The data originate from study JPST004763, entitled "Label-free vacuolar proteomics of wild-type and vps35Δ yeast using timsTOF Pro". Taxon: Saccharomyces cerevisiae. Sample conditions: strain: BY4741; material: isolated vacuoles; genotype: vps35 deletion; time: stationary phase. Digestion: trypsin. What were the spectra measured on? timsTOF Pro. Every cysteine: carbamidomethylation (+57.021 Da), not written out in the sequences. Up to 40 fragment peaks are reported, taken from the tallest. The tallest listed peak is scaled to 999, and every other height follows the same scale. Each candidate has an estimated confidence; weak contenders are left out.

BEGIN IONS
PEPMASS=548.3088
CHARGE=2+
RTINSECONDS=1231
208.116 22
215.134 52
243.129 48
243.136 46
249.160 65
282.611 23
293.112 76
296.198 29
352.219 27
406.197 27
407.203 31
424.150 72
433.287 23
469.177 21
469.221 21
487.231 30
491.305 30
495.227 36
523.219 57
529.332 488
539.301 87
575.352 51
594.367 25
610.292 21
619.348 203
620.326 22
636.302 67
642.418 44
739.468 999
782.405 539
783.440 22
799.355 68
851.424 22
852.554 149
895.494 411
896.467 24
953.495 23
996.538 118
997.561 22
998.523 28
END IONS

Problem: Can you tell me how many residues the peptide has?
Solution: Residues: 9.

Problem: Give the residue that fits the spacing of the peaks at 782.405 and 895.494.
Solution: The gap comes to 113.089. The residue that fits is leucine or isoleucine (L/I), residue mass 113.084.

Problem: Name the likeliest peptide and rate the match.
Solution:
1. VTIYEMVLK [99%]

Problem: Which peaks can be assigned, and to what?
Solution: 619.348: y5; 782.405: y6; 895.494: y7; 996.538: y8; 296.198: b3-H2O; 539.301: precursor-H2O^2+; 406.197: int(IYE); 523.219: int(YEMV)
Another precursor seems to contribute: EILPIPATLK, charge 2, m/z 547.84; its peaks: 243.136: b2; 529.332: y5; 642.418: y6; 739.468: y7; 852.554: y8